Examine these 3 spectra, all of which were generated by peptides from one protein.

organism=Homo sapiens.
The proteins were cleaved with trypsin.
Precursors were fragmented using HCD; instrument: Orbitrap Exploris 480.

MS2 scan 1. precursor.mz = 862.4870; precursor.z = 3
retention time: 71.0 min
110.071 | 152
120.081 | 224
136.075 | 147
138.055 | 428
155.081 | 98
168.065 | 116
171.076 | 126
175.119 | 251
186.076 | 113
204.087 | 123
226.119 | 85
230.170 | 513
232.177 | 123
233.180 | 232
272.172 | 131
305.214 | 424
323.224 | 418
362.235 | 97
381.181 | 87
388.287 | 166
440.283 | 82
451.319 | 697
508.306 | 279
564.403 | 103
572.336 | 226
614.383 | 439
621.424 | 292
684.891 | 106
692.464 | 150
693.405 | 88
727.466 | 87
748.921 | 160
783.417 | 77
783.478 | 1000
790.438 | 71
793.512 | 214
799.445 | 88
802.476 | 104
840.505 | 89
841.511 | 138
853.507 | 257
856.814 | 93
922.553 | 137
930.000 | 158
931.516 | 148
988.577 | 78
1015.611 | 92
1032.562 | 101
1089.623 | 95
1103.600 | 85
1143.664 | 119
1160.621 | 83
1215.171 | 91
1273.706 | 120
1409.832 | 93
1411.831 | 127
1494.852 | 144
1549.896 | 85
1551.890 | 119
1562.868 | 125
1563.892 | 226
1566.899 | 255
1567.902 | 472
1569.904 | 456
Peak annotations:
- 120.081: Imm-F
- 136.075: Imm-Y
- 305.214: tag ion
- 440.283: a1
- 451.319: y1
- 508.306: b3^2+
- 572.336: b4^2+
- 614.383: y2
- 684.891: b6^2+
- 727.466: y3
- 748.921: b7^2+
- 790.438: b8-18^2+
- 799.445: b8^2+
- 841.511: y4
- 856.814: p-17^3+
- 930.000: b10^2+
- 988.577: y5
- 1015.611: b3
- 1089.623: y6
- 1143.664: b4
Peptide call: [TMTpro]-YK[TMTpro]DQPQQTFNIYK[TMTpro] (confidence 0.99)

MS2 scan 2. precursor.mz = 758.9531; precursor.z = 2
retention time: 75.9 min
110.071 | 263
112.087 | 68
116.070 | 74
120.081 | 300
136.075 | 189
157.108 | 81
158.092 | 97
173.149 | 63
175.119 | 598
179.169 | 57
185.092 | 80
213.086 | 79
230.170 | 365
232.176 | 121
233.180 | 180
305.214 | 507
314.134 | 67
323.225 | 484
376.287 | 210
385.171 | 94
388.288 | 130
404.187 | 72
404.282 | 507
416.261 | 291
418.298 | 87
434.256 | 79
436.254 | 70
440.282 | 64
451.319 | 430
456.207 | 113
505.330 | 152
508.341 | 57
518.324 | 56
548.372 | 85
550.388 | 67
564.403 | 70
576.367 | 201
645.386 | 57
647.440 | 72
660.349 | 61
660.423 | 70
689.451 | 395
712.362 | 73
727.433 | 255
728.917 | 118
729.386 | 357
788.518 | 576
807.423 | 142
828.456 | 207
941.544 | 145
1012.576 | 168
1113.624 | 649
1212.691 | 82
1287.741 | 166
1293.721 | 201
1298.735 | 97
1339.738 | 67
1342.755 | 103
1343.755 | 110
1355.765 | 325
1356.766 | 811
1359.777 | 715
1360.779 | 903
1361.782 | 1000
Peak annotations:
- 112.087: Imm-R-17
- 157.108: y1-18
- 158.092: y1-17
- 175.119: y1
- 305.214: tag ion
- 314.134: int(PSE)
- 376.287: a1
- 385.171: int(PSEA)
- 404.282: b1
- 416.261: y4
- 456.207: int(PSEAA)
- 505.330: b2
- 548.372: a3
- 576.367: b3
- 689.451: b4
- 712.362: y7-17
- 729.386: y7
- 788.518: b5
- 828.456: y8
- 941.544: y9
- 1012.576: y10
- 1113.624: y11
Peptide call: [TMTpro]-VTALVPSEAAVR (confidence 0.99)

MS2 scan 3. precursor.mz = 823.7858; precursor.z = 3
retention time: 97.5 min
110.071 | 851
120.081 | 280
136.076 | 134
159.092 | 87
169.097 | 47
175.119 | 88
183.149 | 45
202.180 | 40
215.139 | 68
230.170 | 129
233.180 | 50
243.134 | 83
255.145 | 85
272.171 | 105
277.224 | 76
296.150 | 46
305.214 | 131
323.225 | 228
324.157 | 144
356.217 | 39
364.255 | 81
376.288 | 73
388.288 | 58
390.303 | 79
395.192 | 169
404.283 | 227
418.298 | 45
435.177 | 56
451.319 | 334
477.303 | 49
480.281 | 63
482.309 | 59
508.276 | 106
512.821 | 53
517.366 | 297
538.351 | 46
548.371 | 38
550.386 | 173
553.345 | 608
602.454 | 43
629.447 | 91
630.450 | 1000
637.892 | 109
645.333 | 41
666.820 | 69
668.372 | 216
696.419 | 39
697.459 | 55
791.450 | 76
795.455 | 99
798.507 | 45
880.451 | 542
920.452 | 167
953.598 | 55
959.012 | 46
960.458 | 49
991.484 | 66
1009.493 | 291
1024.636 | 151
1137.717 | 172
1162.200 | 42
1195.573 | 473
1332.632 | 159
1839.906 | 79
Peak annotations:
- 110.071: Imm-H
- 159.092: Imm-W
- 169.097: int(AP)
- 175.119: y1
- 255.145: y2-17
- 272.171: y2
- 305.214: tag ion
- 324.157: int(PPE)
- 376.288: a1
- 395.192: int(PPEA)
- 404.283: b1
- 482.309: y4
- 508.276: int(PPEAL)
- 517.366: b2
- 553.345: y5
- 602.454: a3
- 630.450: b3
- 637.892: b9^2+
- 645.333: int(PPEALH)
- 666.820: y11^2+
- 668.372: y6
- 795.455: b11^2+
- 880.451: y8
- 920.452: y16^2+
- 953.598: b6
- 959.012: b14^2+
- 991.484: y9-18
- 1009.493: y9
- 1024.636: b7
- 1137.717: b8
- 1195.573: y10
- 1332.632: y11
- 1839.906: y16
Peptide call: [TMTpro]-VLLPPEALHWEPDDAPIPR (confidence 0.99)

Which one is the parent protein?
Stabilin-1 (STAB1, Q9NY15).